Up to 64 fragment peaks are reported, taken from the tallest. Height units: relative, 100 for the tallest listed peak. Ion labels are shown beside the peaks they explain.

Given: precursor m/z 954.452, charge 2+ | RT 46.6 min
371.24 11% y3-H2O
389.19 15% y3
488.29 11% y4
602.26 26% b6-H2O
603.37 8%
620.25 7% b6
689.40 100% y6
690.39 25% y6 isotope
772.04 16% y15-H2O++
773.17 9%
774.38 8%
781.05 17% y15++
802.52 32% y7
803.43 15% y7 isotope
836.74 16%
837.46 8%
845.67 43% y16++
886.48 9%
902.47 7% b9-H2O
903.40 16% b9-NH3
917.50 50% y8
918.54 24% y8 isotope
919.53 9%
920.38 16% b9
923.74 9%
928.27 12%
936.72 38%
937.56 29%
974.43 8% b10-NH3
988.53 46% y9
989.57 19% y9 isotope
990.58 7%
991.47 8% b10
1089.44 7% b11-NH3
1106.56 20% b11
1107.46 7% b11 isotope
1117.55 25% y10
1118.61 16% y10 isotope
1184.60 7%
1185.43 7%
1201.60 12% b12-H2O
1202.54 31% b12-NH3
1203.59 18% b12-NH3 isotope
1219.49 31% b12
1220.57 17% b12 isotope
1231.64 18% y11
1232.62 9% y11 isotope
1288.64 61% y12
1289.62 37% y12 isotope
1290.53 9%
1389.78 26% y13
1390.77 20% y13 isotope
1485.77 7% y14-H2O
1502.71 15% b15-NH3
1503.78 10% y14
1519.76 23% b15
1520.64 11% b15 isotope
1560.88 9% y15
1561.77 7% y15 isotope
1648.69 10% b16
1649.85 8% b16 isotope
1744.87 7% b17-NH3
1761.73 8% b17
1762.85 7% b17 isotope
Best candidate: AFEGNTGNEADISNVEIK
Chance of being right: 99%
Next best: none
Mods: none; Explained intensity: 84%; Cleavages seen: 15 of 17; Protein match: UDP-N-acetylmuramoyl-L-alanyl-D-glutamate--2,6-diaminopimelate ligase (murE, A0A1M6EX49); Protein positions: 14-31

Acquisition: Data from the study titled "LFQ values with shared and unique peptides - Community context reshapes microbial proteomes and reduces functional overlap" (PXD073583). Cell pellets sonicated, proteins separated by SDS-PAGE with in-gel digestion, or S-Trap plus basic pH reversed-phase fractionation for pairwise pellets; supernatants enriched with StrataClean beads then gel. C18 nanoLC, CID data-dependent MS/MS on LTQ Orbitrap, Velos Pro or Elite. Recorded for this sample: medium: YCFA medium. Enzyme: trypsin. Fragmented using CID. MS2 resolution: low (0.5 m/z tolerance).